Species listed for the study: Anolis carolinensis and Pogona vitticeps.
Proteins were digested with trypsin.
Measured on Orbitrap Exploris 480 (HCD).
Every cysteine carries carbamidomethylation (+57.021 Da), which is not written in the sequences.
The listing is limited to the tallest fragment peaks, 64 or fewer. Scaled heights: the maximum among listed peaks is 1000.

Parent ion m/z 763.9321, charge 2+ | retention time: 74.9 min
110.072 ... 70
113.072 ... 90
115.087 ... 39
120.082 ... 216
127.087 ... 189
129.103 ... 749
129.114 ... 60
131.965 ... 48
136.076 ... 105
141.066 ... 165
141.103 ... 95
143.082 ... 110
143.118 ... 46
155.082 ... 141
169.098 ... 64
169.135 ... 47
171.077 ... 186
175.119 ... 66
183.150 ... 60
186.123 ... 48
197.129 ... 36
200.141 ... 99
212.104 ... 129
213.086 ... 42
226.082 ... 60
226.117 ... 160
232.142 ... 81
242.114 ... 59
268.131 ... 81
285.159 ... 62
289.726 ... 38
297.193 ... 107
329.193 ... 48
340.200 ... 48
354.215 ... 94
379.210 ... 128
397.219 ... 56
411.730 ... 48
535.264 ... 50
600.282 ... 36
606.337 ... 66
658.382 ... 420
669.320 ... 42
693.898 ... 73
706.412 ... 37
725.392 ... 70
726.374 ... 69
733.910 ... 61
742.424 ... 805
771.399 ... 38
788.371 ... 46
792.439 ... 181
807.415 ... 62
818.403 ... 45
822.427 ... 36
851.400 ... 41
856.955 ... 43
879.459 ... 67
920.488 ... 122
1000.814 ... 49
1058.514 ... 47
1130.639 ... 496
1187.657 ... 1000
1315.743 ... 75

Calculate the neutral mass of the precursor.
1525.850 Da, which is the difference m/z − 1.00728 multiplied by 2.

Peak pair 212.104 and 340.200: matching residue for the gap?
They sit 128.096 apart, and that matches lysine (K) (residue mass 128.095).

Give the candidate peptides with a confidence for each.
(carb)-PAKGPLQSVQVFGR - 0.85

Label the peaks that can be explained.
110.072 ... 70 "none"
113.072 ... 90 "a1"
115.087 ... 39 "none"
120.082 ... 216 "imm. F"
127.087 ... 189 "int GP-CO"
129.103 ... 749 "none"
129.114 ... 60 "imm. R"
131.965 ... 48 "none"
136.076 ... 105 "none"
141.066 ... 165 "b1"
141.103 ... 95 "none"
143.082 ... 110 "none"
143.118 ... 46 "none"
155.082 ... 141 "int GP"
169.098 ... 64 "none"
169.135 ... 47 "none"
171.077 ... 186 "none"
175.119 ... 66 "y1"
183.150 ... 60 "none"
186.123 ... 48 "int KG"
197.129 ... 36 "none"
200.141 ... 99 "int AK"
212.104 ... 129 "b2"
213.086 ... 42 "none"
226.082 ... 60 "none"
226.117 ... 160 "none"
232.142 ... 81 "y2"
242.114 ... 59 "none"
268.131 ... 81 "none"
285.159 ... 62 "none"
289.726 ... 38 "none"
297.193 ... 107 "none"
329.193 ... 48 "none"
340.200 ... 48 "b3"
354.215 ... 94 "int AKGP"
379.210 ... 128 "y3"
397.219 ... 56 "b4"
411.730 ... 48 "b8++"
535.264 ... 50 "none"
600.282 ... 36 "none"
606.337 ... 66 "y5"
658.382 ... 420 "y12++"
669.320 ... 42 "none"
693.898 ... 73 "y13++"
706.412 ... 37 "none"
725.392 ... 70 "none"
726.374 ... 69 "none"
733.910 ... 61 "none"
742.424 ... 805 "none"
771.399 ... 38 "none"
788.371 ... 46 "none"
792.439 ... 181 "y7"
807.415 ... 62 "none"
818.403 ... 45 "none"
822.427 ... 36 "none"
851.400 ... 41 "none"
856.955 ... 43 "none"
879.459 ... 67 "none"
920.488 ... 122 "y8"
1000.814 ... 49 "none"
1058.514 ... 47 "none"
1130.639 ... 496 "y10"
1187.657 ... 1000 "y11"
1315.743 ... 75 "y12"

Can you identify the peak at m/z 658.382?
m/z 658.382 is labelled y12++, which refers to the last 12 residues (KGPLQSVQVFGR), charge 2+.

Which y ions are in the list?
y1, y2, y3, y5, y7, y8, y10, y11, y12 and y13.

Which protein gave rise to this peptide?
Small ribosomal subunit protein uS9 (rps16, G1KPL2, Anolis carolinensis), residues 2 to 15.

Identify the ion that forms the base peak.
The peak at m/z 1187.657 is y11: the last 11 residues (GPLQSVQVFGR), charge 1+.